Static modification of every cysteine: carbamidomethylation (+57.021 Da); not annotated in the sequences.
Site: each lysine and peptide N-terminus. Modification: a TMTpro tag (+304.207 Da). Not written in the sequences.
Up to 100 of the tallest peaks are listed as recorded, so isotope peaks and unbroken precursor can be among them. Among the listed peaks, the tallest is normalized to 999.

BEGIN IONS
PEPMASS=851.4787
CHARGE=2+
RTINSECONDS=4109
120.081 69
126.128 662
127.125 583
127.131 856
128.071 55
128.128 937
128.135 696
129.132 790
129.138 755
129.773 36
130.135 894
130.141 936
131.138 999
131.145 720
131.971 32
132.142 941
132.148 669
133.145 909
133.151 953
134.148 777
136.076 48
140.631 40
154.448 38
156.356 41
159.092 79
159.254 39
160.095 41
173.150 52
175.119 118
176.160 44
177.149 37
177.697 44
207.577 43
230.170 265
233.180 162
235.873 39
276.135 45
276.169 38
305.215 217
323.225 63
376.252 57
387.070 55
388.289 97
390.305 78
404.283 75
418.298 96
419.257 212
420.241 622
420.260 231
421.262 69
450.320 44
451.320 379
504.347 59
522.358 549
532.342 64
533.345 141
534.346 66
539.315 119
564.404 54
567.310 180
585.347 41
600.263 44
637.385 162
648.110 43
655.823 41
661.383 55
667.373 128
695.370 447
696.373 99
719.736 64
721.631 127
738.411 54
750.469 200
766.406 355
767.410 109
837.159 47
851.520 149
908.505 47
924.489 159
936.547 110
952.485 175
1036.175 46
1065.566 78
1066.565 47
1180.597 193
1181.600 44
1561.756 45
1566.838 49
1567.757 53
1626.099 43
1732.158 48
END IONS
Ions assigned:
451.320 → y1 +K
522.358 → y2 +A
637.385 → y3 +D
750.469 → y4 +L
936.547 → y5 +W
420.241 → b1 +D
567.310 → b2 +F
695.370 → b3 +Q
766.406 → b4 +A
952.485 → b5 +W
1065.566 → b6 +L
1180.597 → b7 +D
504.347 → y2-H2O
539.315 → a2
667.373 → a3
738.411 → a4
924.489 → a5
276.135 → internal FQ
120.081 → imm(F)
159.092 → imm(W)
305.215 → tag ion
126.128 → reporter ion
127.125 → reporter ion
127.131 → reporter ion
128.128 → reporter ion
128.135 → reporter ion
129.132 → reporter ion
129.138 → reporter ion
130.135 → reporter ion
130.141 → reporter ion
131.138 → reporter ion
131.145 → reporter ion
132.142 → reporter ion
132.148 → reporter ion
133.145 → reporter ion
133.151 → reporter ion
134.148 → reporter ion
696.373 → b3 M+1
767.410 → b4 M+1
1066.565 → b6 M+1
1181.600 → b7 M+1
Assignment: DFQAWLDAK
Estimated confidence: 0.99
Lower-ranked matches: none close
Mods: only the fixed ones; Calculated mass: 1700.9383 Da; Precursor mass error: +2.7 ppm; Observed mass: 1700.943 Da

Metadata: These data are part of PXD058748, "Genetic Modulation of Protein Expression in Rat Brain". Species: Rattus norvegicus. The sample: material: whole brain. The protein sample was treated with trypsin for digestion. MS2 spectra: HCD, acquired on Orbitrap Fusion.